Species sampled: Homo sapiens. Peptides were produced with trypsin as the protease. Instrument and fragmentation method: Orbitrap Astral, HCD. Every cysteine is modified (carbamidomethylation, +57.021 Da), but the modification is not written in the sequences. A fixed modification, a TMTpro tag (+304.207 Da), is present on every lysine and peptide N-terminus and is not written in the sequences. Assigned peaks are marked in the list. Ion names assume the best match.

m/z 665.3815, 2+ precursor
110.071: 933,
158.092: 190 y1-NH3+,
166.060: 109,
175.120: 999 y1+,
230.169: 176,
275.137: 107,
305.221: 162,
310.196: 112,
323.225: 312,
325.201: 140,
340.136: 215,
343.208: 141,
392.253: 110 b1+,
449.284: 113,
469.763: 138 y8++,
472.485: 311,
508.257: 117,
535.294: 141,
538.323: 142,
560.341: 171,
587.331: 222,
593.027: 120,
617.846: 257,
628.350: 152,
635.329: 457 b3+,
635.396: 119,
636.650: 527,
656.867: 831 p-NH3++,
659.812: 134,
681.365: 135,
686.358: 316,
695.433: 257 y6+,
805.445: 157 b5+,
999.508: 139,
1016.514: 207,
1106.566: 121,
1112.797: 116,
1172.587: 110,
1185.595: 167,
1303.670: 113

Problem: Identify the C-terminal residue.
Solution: That is arginine (R).

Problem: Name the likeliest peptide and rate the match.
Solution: SQDGLPPRR (0.95)